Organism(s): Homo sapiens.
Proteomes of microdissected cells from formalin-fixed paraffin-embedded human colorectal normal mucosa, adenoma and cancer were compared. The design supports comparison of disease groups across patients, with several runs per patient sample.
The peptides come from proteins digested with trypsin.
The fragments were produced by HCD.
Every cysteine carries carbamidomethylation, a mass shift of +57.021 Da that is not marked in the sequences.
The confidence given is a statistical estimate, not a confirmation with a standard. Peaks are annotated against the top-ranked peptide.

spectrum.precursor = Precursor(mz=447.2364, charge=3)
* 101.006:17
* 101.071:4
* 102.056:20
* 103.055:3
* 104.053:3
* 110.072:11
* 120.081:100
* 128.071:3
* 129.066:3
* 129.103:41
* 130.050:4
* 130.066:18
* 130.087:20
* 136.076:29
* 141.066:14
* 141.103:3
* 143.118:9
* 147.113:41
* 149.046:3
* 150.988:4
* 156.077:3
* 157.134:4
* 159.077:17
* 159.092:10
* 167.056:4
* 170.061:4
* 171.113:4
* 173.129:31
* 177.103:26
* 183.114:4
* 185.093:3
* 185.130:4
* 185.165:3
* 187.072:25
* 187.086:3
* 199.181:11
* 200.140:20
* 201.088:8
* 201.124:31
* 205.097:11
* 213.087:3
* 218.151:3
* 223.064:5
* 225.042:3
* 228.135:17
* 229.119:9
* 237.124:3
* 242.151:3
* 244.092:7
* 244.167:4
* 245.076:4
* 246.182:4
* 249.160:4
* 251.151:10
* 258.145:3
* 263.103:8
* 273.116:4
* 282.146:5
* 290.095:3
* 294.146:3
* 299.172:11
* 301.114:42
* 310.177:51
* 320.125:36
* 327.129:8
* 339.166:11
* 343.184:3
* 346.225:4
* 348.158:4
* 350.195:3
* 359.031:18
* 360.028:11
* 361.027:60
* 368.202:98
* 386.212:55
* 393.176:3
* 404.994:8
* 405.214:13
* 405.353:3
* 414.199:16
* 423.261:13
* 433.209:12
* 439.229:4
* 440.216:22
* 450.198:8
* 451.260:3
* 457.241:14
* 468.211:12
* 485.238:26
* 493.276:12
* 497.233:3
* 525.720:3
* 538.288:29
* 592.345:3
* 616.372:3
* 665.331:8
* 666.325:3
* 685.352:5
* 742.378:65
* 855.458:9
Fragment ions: 147.113 y1 +K | 310.177 y2 +Y | 423.261 y3 +I | 538.288 y4 +D | 685.352 y5 +F | 343.184 y5 2+ | 742.378 y6 +G | 855.458 y7 +I | 187.072 b2 +GE | 301.114 b3 +N | 414.199 b4 +L | 485.238 b5 +A | 129.103 y1-H2O | 130.087 y1-NH3 | 468.211 b5-NH3 | 159.077 a2 | 457.241 a5 | 242.151 internal-AIG | 299.172 internal-NLA | 320.125 internal-GFD | 433.209 internal-IGFD | 102.056 E immonium | 120.081 F immonium | 136.076 Y immonium
Leading candidate: GENLAIGFDIYK (99%)
PTMs: none
Calculated monoisotopic mass: 1338.6820 Da
Explained intensity: 46%
Organism: Homo sapiens
Observed mass: 1338.687 Da
Residues the ladder does not order: G1-E2